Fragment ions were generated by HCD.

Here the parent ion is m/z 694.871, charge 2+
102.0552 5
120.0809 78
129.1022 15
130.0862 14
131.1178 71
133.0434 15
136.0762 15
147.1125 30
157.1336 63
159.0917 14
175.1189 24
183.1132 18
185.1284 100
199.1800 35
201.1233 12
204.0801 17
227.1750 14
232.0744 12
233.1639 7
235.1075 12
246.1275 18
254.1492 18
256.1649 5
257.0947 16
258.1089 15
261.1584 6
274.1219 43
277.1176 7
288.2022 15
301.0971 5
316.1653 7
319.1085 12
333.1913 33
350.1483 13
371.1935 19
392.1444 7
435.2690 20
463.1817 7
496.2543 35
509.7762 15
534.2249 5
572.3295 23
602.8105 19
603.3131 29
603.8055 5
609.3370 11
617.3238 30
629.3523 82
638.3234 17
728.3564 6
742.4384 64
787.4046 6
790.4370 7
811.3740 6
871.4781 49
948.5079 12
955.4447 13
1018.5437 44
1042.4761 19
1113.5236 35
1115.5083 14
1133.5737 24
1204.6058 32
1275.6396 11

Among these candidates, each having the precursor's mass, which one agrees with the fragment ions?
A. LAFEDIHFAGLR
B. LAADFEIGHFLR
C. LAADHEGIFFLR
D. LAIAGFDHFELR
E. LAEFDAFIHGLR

Select B (LAADFEIGHFLR).

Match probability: 0.99
Peak identities: [(175.1189, "y1"), (288.2022, "y2"), (435.2690, "y3"), (572.3295, "y4"), (629.3523, "y5"), (742.4384, "y6"), (871.4781, "y7"), (1018.5437, "y8"), (509.7762, "y8^2"), (1133.5737, "y9"), (1204.6058, "y10"), (602.8105, "y10^2"), (1275.6396, "y11"), (638.3234, "y11^2"), (185.1284, "b2"), (256.1649, "b3"), (371.1935, "b4"), (157.1336, "a2"), (233.1639, "int. FL-28"), (258.1089, "int. AAD"), (261.1584, "int. FL"), (277.1176, "int. FE"), (392.1444, "int. DFE"), (463.1817, "int. ADFE"), (102.0552, "Imm-E"), (120.0809, "Imm-F")]